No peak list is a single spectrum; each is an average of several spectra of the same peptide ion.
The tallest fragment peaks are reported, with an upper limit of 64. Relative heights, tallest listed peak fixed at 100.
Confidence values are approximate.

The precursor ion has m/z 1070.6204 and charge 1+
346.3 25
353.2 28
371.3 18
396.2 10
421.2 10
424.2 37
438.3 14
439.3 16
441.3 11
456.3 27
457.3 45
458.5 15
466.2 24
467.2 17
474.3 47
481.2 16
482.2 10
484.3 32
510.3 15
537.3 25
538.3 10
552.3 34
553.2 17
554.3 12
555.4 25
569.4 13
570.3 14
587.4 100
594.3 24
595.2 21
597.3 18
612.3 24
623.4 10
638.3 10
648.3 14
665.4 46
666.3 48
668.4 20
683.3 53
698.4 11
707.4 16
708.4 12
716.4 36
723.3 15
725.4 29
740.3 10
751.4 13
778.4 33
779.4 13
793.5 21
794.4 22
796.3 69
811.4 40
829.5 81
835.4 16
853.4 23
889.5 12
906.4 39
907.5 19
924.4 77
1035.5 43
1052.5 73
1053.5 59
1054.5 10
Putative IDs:
1. IQLEIQAGAK | almost certain, 99%
Modified residues: none
Formula: C47H83N13O15
Intensity explained: 39%
Residues whose order the peaks leave open: I1-Q2, A7-G8
Identified fragments: 587.4 [y6], 829.5 [y8], 924.4 [b9], 474.3 [y5], 457.3 [y5-NH3], 906.4 [b9-H2O], 716.4 [y7], 778.4 [b7-H2O], 484.3 [b4], 725.4 [b6], 346.3 [y4], 853.4 [b8], 907.5 [b9-H2O iso1], 597.3 [b5], 707.4 [b6-H2O], 835.4 [b8-H2O], 569.4 [a5], 779.4 [b7-H2O iso1], 698.4 [y7-H2O]

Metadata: Sampled organism(s): Gallus gallus. MS/MS fragmentation: CID. Expect fragment mass errors of up to 0.5 m/z.